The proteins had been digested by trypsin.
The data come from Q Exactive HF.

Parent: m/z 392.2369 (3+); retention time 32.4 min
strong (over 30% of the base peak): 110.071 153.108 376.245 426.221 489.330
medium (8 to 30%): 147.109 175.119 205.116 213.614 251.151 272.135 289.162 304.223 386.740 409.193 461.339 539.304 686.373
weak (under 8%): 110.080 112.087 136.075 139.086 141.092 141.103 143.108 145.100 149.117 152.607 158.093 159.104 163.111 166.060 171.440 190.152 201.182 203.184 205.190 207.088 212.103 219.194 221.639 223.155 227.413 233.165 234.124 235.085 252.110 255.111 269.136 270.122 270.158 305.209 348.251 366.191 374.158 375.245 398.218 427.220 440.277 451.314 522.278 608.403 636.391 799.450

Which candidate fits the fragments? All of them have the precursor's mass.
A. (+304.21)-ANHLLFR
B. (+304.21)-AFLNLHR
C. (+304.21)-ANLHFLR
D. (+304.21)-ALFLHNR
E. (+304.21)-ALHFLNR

D, namely (+304.21)-ALFLHNR. Ion types: b and y; matched: 3 for A, 6 for B, 3 for C, 11 for D and 6 for E.

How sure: 99%
Marked peaks: 175.119 is y1 +R, 289.162 is y2 +N, 426.221 is y3 +H, 213.614 is y3++, 539.304 is y4 +L, 270.158 is y4++, 686.373 is y5 +F, 799.450 is y6 +L, 376.245 is b1 +(+304.21)-A, 489.330 is b2 +L, 636.391 is b3 +F, 158.093 is y1-NH3, 272.135 is y2-NH3, 409.193 is y3-NH3, 522.278 is y4-NH3, 348.251 is a1, 461.339 is a2, 608.403 is a3, 223.155 is int(LH-CO), 251.151 is int(LH), 252.110 is int(HN), 398.218 is int(FLH), 110.071 is immonium H, 112.087 is immonium R-NH3